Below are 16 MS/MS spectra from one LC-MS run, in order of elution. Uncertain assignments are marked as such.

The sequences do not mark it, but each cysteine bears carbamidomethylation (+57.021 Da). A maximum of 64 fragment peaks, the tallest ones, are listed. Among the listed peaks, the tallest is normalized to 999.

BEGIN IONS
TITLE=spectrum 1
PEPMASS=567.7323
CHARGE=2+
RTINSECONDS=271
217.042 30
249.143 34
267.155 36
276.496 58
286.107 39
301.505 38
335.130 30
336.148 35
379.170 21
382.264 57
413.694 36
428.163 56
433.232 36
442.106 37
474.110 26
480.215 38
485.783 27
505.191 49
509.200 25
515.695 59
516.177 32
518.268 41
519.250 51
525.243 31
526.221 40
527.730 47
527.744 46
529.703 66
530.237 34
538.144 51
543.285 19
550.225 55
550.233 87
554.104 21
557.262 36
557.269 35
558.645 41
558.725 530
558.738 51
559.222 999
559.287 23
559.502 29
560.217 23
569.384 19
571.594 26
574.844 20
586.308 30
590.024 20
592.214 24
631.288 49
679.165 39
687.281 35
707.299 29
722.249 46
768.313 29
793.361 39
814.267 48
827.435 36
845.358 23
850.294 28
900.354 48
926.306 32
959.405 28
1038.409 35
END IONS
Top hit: QREESY[Phospho]SR
Chance of being right: 0.60
Also possible: QREESYS[Phospho]R 0.20; QREES[Phospho]YSR 0.05
Marked peaks (best match):
592.214 → y4+
850.294 → y6+
267.155 → b2-H2O+
525.243 → b4-H2O+
526.221 → b4-NH3+
428.163 → b6-H2O++
558.725 → precursor-H2O++
559.222 → precursor-NH3++

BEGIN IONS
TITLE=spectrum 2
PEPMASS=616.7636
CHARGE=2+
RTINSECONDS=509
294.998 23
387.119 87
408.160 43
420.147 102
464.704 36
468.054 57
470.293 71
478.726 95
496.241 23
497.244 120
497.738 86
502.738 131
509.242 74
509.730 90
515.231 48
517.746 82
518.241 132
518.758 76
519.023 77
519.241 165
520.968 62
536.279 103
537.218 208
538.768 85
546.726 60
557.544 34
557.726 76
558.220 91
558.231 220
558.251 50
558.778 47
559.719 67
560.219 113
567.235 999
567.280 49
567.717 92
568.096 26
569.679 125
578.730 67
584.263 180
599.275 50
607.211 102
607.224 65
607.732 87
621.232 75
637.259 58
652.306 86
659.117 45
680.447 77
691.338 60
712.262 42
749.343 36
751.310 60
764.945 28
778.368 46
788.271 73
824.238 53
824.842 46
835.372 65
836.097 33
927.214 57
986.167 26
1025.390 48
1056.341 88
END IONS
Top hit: not identified

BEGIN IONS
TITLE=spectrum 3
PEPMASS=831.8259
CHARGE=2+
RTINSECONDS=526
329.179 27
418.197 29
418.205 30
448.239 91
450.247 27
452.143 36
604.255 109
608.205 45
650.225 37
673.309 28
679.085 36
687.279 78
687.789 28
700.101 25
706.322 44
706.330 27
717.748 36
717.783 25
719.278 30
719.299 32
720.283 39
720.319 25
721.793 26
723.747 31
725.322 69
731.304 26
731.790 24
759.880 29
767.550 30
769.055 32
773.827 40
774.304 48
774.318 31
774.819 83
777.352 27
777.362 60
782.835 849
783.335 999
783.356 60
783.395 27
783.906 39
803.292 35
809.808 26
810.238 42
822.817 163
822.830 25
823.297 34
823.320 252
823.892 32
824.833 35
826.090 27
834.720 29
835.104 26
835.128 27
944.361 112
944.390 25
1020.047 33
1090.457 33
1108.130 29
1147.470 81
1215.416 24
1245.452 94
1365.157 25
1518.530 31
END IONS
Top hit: no confident match

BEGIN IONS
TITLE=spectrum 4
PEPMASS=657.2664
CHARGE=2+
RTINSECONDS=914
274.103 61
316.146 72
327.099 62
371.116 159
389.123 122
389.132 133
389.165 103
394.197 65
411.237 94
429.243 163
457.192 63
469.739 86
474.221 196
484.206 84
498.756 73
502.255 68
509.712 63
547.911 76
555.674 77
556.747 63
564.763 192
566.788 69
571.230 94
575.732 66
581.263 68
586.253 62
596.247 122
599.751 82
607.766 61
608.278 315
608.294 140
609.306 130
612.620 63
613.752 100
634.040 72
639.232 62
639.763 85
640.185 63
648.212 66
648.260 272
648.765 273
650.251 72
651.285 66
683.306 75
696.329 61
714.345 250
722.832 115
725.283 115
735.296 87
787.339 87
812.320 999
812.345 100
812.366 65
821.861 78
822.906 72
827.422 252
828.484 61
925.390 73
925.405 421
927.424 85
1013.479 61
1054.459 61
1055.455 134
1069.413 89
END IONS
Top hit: no peptide assigned

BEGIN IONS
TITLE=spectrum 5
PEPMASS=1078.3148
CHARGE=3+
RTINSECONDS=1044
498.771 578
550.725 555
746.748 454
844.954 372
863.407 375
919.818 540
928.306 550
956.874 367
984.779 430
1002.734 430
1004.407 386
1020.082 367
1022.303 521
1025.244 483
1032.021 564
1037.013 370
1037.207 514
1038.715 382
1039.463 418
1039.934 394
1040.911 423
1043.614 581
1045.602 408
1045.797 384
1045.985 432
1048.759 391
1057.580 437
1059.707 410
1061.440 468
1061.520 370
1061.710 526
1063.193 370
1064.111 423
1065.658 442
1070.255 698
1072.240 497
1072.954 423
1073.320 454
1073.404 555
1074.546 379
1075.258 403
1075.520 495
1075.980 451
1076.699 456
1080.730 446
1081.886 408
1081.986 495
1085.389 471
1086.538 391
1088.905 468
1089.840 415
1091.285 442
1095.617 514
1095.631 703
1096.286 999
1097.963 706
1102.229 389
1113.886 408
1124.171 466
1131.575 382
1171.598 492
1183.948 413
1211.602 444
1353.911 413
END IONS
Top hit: no reliable match

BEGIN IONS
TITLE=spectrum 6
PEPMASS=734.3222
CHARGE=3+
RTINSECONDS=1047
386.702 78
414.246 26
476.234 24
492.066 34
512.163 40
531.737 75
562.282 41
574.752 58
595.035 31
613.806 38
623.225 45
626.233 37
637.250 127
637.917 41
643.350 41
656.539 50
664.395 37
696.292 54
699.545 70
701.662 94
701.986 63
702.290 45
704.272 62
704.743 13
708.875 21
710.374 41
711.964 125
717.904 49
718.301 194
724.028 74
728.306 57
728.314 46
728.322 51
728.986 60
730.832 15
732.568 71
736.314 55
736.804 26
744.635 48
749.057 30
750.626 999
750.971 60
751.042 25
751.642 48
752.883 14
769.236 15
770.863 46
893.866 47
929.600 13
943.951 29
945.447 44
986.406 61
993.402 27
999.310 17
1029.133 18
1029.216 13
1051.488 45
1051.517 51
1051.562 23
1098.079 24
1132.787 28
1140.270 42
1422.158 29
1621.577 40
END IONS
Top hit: not identified

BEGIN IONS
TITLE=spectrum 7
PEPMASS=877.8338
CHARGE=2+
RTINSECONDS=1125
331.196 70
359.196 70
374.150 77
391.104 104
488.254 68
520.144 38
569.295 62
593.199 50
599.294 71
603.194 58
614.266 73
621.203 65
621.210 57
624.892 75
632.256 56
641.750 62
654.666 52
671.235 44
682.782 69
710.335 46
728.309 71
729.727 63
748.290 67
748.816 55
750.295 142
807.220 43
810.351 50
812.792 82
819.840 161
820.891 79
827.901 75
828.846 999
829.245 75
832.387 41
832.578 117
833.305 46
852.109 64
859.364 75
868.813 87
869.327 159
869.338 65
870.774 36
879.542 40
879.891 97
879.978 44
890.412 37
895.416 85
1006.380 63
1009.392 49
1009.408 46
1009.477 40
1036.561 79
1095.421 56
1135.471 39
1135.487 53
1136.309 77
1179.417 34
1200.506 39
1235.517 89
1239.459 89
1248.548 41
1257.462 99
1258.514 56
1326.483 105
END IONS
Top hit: FY[Phospho]ETKEESYS[Phospho]PSK
Chance of being right: 0.90
Also possible: FY[Phospho]ETKEES[Phospho]YSPSK 0.05
Marked peaks (best match):
331.196 → y3+
748.290 → y6+
1006.380 → y8+
1235.517 → y10+
682.782 → y11++
391.104 → b2+
520.144 → b3+
621.203 → b4+
1257.462 → b9+
603.194 → b4-H2O+
1239.459 → b9-H2O+
1326.483 → b10-H3PO4+
593.199 → a4+
828.846 → precursor-H3PO4++
868.813 → precursor-H2O++
869.327 → precursor-NH3++

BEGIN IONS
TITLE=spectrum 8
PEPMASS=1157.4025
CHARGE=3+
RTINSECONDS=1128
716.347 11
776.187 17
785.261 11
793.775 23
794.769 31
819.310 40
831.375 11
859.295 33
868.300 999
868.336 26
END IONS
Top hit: unknown

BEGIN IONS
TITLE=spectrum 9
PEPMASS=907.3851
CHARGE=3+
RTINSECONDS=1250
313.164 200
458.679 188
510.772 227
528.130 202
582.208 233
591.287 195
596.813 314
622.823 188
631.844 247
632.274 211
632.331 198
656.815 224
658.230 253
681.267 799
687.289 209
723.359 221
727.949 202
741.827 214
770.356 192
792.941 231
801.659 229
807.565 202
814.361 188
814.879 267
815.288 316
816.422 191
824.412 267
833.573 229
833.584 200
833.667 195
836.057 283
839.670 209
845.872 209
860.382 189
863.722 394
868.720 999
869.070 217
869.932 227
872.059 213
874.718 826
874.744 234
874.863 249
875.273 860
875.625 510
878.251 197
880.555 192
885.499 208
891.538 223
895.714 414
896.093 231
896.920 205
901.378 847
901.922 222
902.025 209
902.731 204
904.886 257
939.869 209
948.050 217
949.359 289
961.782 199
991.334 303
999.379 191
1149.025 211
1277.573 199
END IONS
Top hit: no confident match

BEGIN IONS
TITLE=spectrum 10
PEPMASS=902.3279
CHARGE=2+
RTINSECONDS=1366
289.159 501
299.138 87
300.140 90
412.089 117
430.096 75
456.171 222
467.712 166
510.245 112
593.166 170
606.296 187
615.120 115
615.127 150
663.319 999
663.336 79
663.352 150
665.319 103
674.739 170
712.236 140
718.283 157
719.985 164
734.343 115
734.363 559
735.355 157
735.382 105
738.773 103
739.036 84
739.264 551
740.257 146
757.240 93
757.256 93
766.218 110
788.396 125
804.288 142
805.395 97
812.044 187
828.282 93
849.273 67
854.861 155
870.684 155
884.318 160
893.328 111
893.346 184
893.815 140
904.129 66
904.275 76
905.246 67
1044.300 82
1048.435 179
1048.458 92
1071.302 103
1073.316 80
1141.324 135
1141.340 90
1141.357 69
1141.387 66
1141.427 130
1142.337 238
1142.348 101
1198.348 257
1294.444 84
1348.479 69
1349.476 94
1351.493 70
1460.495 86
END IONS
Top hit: YYEGY[Phospho]Y[Phospho]AAGPGYGGR
Chance of being right: 0.98
Also possible: none in contention
Marked peaks:
289.159 → y3+
606.296 → y6+
663.319 → y7+
734.363 → y8+
805.395 → y9+
1048.435 → y10+
1348.479 → y12+
674.739 → y12++
739.264 → y13++
456.171 → b3+
1141.324 → b8+
1198.348 → b9+
1460.495 → y13-NH3+
299.138 → a2+
893.328 → precursor-H2O++
893.815 → precursor-NH3++
593.166 → internal YEGY[Phospho]
615.120 → internal GY[Phospho]Y[Phospho]A
1349.476 → y12+ isotope

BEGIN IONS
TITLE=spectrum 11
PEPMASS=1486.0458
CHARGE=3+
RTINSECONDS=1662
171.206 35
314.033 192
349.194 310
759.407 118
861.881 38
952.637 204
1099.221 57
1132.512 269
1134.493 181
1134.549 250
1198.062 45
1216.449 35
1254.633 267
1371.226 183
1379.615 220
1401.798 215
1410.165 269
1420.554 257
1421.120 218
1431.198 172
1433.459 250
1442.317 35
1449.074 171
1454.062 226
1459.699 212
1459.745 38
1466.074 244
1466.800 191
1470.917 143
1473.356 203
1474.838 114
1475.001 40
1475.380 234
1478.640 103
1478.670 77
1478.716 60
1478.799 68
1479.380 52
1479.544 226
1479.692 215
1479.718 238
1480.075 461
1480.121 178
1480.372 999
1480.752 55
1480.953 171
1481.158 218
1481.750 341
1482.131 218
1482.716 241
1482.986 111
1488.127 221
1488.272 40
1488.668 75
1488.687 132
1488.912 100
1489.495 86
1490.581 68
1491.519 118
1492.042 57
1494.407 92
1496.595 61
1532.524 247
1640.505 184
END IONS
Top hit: not identified

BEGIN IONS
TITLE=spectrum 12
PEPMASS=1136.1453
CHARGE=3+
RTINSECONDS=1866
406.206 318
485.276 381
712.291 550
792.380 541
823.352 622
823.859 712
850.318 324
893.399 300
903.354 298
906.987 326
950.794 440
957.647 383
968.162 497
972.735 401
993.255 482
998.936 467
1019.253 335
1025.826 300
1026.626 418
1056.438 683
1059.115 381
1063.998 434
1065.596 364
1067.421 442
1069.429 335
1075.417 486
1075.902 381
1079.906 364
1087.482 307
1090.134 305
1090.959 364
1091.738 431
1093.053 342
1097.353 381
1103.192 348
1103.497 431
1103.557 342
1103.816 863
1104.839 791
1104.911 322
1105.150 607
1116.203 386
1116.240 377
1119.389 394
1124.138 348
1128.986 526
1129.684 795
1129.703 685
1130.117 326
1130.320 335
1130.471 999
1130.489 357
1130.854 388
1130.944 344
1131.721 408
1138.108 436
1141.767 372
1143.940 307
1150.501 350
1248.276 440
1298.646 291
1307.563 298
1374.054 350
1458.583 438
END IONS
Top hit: AAFTTPDHAPLS[Phospho]PQSSVAS[Phospho]SGSEQTEEQGSSR
Chance of being right: 0.10
Also possible: AAFTTPDHAPLS[Phospho]PQSSVASS[Phospho]GSEQTEEQGSSR 0.10; AAFTT[Phospho]PDHAPLS[Phospho]PQSSVASSGSEQTEEQGSSR 0.05
Marked peaks (best match):
406.206 → y4+
893.399 → y8+
1150.501 → y10+
1130.471 → precursor-NH3+++

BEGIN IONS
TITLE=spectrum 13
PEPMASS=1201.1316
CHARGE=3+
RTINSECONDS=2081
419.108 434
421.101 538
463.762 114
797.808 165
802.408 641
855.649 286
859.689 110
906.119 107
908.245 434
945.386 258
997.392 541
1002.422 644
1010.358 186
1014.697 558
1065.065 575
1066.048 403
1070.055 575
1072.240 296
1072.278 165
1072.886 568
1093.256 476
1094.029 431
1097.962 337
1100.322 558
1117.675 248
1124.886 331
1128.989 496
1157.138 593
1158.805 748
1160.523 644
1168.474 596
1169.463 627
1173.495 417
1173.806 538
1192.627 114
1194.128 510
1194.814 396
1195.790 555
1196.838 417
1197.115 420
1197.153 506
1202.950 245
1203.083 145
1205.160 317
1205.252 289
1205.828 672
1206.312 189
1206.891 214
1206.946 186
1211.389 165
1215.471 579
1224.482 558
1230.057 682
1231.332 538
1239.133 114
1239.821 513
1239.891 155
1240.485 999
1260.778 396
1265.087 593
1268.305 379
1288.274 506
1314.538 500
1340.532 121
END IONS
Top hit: not identified

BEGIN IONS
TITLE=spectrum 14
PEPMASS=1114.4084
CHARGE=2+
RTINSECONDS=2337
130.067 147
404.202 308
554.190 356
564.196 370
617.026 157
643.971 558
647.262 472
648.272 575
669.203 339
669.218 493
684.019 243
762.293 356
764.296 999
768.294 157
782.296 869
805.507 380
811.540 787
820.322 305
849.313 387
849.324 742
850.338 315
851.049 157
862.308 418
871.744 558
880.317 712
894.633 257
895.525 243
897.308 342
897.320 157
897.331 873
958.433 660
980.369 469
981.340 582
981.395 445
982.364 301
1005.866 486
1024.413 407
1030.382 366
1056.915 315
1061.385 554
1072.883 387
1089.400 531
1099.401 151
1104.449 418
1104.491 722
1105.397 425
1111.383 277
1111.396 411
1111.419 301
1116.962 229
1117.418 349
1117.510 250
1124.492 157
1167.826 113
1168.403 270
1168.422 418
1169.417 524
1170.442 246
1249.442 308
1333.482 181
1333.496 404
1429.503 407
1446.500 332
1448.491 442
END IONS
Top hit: SMGYDDLDYGMMSDY[Phospho]GTAR
Chance of being right: 0.99
Also possible: none in contention
Marked peaks:
647.262 → y5+
762.293 → y6+
849.313 → y7+
980.369 → y8+
1111.396 → y9+
1168.422 → y10+
1446.500 → y12+
554.190 → b5+
669.218 → b6+
782.296 → b7+
897.331 → b8+
1117.418 → b10+
1429.503 → y12-NH3+
764.296 → b7-H2O+
1099.401 → b10-H2O+
1448.491 → b13-H2O+
1105.397 → precursor-H2O++
1169.417 → y10+ isotope

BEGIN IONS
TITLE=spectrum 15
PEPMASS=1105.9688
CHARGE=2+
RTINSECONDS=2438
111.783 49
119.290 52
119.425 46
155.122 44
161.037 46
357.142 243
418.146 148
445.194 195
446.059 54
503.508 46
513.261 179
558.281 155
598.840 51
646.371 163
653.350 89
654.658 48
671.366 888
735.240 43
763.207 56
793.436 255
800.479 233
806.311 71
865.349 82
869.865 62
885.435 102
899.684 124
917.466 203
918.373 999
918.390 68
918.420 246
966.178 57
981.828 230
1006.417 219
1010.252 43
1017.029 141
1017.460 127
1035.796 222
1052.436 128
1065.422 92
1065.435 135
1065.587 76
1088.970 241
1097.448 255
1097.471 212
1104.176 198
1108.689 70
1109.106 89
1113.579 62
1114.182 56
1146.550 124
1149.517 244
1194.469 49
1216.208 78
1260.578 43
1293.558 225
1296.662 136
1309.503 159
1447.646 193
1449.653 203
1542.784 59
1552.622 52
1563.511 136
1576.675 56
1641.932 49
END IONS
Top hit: ISDLEICADEFPGSSATY[Phospho]R
Chance of being right: 0.90
Also possible: none in contention
Marked peaks:
418.146 → y2+
918.373 → y8+
1065.435 → y9+
1194.469 → y10+
1309.503 → y11+
558.281 → b5+
671.366 → b6+
1017.460 → b9+
1293.558 → b11+
1447.646 → b13+
653.350 → b6-H2O+
1097.448 → precursor-NH3++
445.194 → internal SDLE

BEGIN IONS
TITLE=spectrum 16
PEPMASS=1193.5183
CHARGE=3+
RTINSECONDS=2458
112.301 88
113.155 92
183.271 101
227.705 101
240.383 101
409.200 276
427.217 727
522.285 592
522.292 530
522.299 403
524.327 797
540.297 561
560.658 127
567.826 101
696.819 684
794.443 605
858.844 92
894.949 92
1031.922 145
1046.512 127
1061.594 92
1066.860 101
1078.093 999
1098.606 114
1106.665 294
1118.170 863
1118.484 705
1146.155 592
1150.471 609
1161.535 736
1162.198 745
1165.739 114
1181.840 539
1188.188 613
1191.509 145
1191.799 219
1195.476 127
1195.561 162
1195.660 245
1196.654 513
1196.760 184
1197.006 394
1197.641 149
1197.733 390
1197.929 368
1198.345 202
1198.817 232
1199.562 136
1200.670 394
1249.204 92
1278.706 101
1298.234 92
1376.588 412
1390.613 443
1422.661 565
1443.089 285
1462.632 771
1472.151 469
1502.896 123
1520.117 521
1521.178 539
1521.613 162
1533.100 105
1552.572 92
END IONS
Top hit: no peptide assigned

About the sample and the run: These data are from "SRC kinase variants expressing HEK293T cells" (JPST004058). In terms of species, the sample is from Homo sapiens. Recorded for this sample: strain: HEK293T; material: cell lysate; extract: TiO2 phosphopeptide enrichment. Proteolytic enzyme: trypsin.